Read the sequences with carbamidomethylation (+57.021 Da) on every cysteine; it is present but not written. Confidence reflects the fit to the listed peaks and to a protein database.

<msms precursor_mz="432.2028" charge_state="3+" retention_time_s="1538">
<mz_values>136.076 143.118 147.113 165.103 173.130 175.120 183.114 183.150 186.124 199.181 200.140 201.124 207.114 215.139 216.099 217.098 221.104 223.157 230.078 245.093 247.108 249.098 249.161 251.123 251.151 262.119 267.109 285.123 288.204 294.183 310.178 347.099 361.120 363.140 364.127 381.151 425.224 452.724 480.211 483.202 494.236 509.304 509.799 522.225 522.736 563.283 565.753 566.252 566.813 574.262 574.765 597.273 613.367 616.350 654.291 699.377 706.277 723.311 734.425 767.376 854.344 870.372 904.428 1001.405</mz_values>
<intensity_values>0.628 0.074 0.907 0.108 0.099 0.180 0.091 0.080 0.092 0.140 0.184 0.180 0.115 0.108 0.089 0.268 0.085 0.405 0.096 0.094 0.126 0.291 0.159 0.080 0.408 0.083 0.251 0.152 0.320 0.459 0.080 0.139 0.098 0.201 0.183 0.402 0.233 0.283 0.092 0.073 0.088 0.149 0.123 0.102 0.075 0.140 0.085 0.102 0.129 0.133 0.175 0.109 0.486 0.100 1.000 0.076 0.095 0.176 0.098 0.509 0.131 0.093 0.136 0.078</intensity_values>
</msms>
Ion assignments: 654.291 y6+, 147.113 y1+, 767.376 y7+, 294.183 y2+, 381.151 internal NEH, 452.724 y8++, 425.224 y3+, 363.140 internal NEH-H2O, 574.765 y10++ isotope, 904.428 y8+, 574.262 y10++, 597.273 y5+, 566.252 y10-NH3++ isotope, 361.120 internal GGDM, 230.078 internal GGD, 245.093 b2-NH3+, 870.372 b8+, 494.236 internal NEHI, 565.753 y10-NH3++, 262.119 b2+, 1001.405 b9+
Top candidate: FNEHIGGDMFK (prob. 0.99)
Modified residues: none | Molecular formula: C58H83N15O17S | Calculated mass: 1293.5812 Da | Precursor error: +4.1 ppm | Share of listed intensity explained: 43% | Bonds covered: 9 of 10 | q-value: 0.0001 | Observed mass: 1293.587 Da

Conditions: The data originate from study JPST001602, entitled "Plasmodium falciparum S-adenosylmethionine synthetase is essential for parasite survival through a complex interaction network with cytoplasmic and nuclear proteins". Sample conditions: organism: Plasmodium falciparum; strain: NF54; extract: streptavidin pull-down of biotinylated proteins; method: nanoLC-MS/MS Orbitrap Exploris 480 DDA positive mode. For digestion, trypsin was used. Fragmentation was done with HCD.